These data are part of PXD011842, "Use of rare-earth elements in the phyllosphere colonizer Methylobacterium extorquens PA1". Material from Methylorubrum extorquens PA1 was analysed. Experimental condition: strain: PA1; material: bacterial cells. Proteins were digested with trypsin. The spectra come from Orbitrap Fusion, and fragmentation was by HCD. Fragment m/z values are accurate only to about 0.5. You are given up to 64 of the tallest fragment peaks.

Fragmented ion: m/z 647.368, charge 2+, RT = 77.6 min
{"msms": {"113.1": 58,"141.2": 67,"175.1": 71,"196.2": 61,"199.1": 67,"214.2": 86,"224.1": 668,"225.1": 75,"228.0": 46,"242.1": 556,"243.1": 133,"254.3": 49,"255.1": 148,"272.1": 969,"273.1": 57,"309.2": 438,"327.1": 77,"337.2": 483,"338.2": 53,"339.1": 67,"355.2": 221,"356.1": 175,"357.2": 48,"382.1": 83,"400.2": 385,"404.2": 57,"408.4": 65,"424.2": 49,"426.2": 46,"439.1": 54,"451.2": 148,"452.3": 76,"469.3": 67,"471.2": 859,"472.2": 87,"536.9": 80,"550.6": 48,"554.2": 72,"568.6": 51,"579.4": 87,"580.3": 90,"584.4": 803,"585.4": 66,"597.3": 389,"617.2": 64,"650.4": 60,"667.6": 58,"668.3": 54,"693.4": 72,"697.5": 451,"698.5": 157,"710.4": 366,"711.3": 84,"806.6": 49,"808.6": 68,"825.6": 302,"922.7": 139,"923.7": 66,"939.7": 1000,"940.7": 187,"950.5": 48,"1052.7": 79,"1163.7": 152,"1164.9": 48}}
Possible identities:
- [Carbamyl]-PTINQLIAQPR (0.70)
Precursor neutral mass: 1292.721 Da
Fragment assignments:
175.1	y1
272.1	y2
400.2	y3
471.2	y4
584.4	y5
697.5	y6
825.6	y7
939.7	y8
1052.7	y9
141.2	b1
242.1	b2
355.2	b3
469.3	b4
597.3	b5
710.4	b6
255.1	y2-NH3
382.1	y3-H2O
224.1	b2-H2O
337.2	b3-H2O
451.2	b4-H2O
579.4	b5-H2O
580.3	b5-NH3
693.4	b6-NH3
806.6	b7-NH3
113.1	a1
214.2	a2
327.1	a3
472.2	y4 isotope
585.4	y5 isotope
698.5	y6 isotope
711.3	b6 isotope
940.7	y8 isotope